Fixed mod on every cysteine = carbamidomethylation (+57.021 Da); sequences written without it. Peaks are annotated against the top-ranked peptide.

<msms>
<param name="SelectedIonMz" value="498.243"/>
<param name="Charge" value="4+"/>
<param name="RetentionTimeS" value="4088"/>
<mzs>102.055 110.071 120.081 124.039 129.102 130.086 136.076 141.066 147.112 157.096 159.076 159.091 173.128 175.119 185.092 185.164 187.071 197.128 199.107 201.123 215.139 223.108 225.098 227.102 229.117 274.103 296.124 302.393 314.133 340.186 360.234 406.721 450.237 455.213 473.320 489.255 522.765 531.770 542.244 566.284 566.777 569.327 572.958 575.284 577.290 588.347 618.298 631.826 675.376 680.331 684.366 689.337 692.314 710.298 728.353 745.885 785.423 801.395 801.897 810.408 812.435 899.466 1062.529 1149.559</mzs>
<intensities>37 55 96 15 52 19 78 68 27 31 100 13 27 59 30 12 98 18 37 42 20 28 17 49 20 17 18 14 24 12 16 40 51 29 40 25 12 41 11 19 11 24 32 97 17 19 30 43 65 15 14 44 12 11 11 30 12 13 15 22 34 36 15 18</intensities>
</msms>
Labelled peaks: 175.119 is y1+ +R; 360.234 is y3+ +GK; 473.320 is y4+ +L; 588.347 is y5+ +D; 675.376 is y6+ +S; 812.435 is y7+ +H; 406.721 is y7++; 899.466 is y8+ +S; 450.237 is y8++; 1062.529 is y9+ +Y; 531.770 is y9++; 1149.559 is y10+ +S; 575.284 is y10++; 631.826 is y11++ +L; 689.337 is y12++ +D; 745.885 is y13++ +L; 810.408 is y14++ +E; 572.958 is y15+++ +P; 187.071 is b2+ +GE; 274.103 is b3+ +S; 522.765 is y9-H2O++; 566.284 is y10-H2O++; 566.777 is y10-NH3++; 680.331 is y12-H2O++; 801.395 is y14-H2O++; 801.897 is y14-NH3++; 710.298 is b7-H2O+; 159.076 is a2+; 157.096 is internal SP-CO; 173.128 is internal LS-CO; 185.092 is internal SP; 199.107 is internal PE-CO; 201.123 is internal LS; 225.098 is internal SH; 227.102 is internal PE; 229.117 is internal LD; 296.124 is internal ESP-H2O; 314.133 is internal ESP; 340.186 is internal PEL; 455.213 is internal PELD; 102.055 is Imm-E; 110.071 is Imm-H; 136.076 is Imm-Y
Top candidate: GESPELDLSYSHSDLGKR - 99%
PTMs: none; Chemical formula: C84H132N24O32; Monoisotopic mass: 1988.9439 Da; Bonds covered: 15 of 17; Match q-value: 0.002; Source protein: Myelin-associated glycoprotein (Mag, P20917); Location: 589-606; Protein's organism: Mus musculus; Measured neutral mass: 1988.943 Da; Residues whose order the peaks leave open: G1-E2, G16-K17

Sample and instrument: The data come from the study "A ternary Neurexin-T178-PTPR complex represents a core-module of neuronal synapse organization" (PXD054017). Species listed for the study: Mus musculus and Rattus norvegicus. The sample: material: brain membrane fraction; treatment: none (input membranes); method: Q Exactive HF-X, HCD top25. Enzyme: trypsin. MS/MS fragmentation: HCD.